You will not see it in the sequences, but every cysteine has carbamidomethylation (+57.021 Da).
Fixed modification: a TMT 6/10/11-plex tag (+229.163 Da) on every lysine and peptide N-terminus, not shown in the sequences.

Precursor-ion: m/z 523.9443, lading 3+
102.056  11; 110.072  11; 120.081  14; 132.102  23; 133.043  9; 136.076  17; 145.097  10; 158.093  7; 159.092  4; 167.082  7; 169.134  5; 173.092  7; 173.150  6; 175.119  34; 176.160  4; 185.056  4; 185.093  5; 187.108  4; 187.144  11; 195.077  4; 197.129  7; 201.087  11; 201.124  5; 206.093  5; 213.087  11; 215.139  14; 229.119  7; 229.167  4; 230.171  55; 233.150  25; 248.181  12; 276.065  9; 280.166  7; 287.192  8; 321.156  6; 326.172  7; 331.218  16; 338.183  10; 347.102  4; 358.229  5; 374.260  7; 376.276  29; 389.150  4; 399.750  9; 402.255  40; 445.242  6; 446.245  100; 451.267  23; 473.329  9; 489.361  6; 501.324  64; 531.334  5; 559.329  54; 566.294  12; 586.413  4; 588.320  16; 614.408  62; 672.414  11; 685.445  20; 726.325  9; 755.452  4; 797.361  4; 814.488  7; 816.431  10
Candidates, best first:
- TDLLTACDLYR (0.99)
Mods: only the fixed ones | Calculated mass: 1568.8071 Da | Share of listed intensity explained: 41% | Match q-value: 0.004 | Source protein: Ribulose bisphosphate carboxylase large chain (rbcL, Q4G3F4) | Position in protein: 75-85 | Species: Emiliania huxleyi | Order not shown by the fragments: none
Matched peaks: 175.12 [y1]; 338.18 [y2]; 451.27 [y3]; 566.29 [y4]; 726.33 [y5]; 797.36 [y6]; 331.22 [b1]; 446.25 [b2]; 559.33 [b3]; 672.41 [b4]; 158.09 [y1-NH3]; 321.16 [y2-NH3]; 755.45 [b5-H2O]; 531.33 [a3]; 347.10 [int ACD]; 389.15 [int CDL]; 133.04 [Imm-C(cam)]; 136.08 [Imm-Y]; 230.17 [cleaved tag]

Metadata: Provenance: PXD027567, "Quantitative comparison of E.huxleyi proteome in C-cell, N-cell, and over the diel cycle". The sample was taken from Emiliania huxleyi. enzyme=trypsin. Instrument: Q Exactive HF (fragmentation by HCD).